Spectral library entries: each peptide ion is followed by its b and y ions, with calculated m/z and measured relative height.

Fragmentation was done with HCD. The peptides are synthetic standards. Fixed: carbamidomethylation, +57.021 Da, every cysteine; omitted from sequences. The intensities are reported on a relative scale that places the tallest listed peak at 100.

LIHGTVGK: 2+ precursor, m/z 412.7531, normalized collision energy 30
147.113 39 y1
204.134 19 y2
227.175 7 b2
299.669 100 y6++
303.203 3 y3
356.211 21 y7++
364.234 14 b3
404.250 2 y4
461.272 31 y5
598.331 55 y6
711.415 4 y7

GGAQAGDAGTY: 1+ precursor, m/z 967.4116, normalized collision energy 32
182.081 26 y1
186.087 61 b3
283.129 29 y2
314.146 100 b4
385.183 78 b5
442.204 34 b6
526.214 9 y5
557.231 57 b7
583.236 25 y6
628.269 57 b8
654.273 28 y7
685.290 18 b9
786.338 16 b10

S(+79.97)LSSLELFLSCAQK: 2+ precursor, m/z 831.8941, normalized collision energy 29
147.113 13 y1
275.171 9 y2
281.090 36 b2
346.208 16 y3
368.122 22 b3
455.154 5 b4
506.239 31 y4
568.238 4 b5
593.271 81 y5
697.280 5 b6
706.355 68 y6
853.424 100 y7
966.508 73 y8
1095.550 77 y9
1208.634 25 y10
1295.666 31 y11
1382.698 12 y12

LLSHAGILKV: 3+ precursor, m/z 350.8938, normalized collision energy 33
118.086 24 y1
226.137 3 b4++
227.175 8 b2
246.181 88 y2
290.166 3 b6++
359.265 18 y3
369.237 21 y7++
412.753 17 y8++
451.266 3 b4
469.295 3 y9++
472.349 2 y4
522.303 5 b5
529.371 14 y5
579.325 100 b6
600.408 21 y6
692.409 17 b7
737.467 6 y7
824.499 5 y8

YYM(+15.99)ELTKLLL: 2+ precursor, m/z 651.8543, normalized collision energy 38
132.102 84 y1
245.186 100 y2
327.134 88 b2
474.169 81 b3
486.365 62 y4
587.413 40 y5
603.212 83 b4
700.497 19 y6
716.296 52 b5
817.344 30 b6
829.539 23 y7
1058.523 32 b8

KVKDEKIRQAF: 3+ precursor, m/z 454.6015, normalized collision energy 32
166.086 64 y1
228.171 20 b2
237.123 11 y2
364.719 5 b6++
381.735 18 y6++
446.256 27 y7++
471.293 22 b4
499.311 5 b8++
503.769 13 y8++
521.283 65 y4
563.341 7 b9++
567.817 67 y9++
600.335 11 b5
617.351 71 y10++
634.367 100 y5
762.462 22 y6
891.505 27 y7
1006.532 56 y8

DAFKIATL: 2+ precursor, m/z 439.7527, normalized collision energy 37
132.102 100 y1
187.071 50 b2
233.150 55 y2
304.187 2 y3
334.140 22 b3
462.235 10 b4
545.366 20 y5
575.319 25 b5
646.356 15 b6
692.434 8 y6

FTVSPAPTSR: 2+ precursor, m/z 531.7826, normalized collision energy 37
175.119 8 y1
249.123 24 b2
262.151 2 y2
266.148 2 y5++
314.674 13 y6++
358.190 3 y7++
363.199 2 y3
435.224 2 b4
460.251 33 y4
531.289 14 y5
628.341 100 y6
715.373 74 y7
814.442 46 y8
915.489 6 y9

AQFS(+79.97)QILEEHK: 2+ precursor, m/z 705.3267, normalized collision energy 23
147.113 23 y1
200.103 95 b2
284.172 48 y2
347.171 21 b3
413.214 55 y3
542.257 82 y4
605.779 95 y9++
632.274 8 b10++
642.228 11 b5
655.341 100 y5
755.312 34 b6
768.425 41 y6
868.396 24 b7
896.484 26 y7
997.439 15 b8
1063.482 47 y8
1126.482 17 b9
1210.550 74 y9
1263.541 19 b10

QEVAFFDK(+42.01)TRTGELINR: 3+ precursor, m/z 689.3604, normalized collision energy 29
175.119 3 y1
258.108 7 b2
357.177 4 b3
530.299 4 y9++
615.352 15 y10++
672.865 21 y11++
683.344 100 b11++
746.399 56 y12++
802.442 2 y7
819.934 52 y13++
855.452 55 y14++
904.986 45 y15++
969.508 6 y16++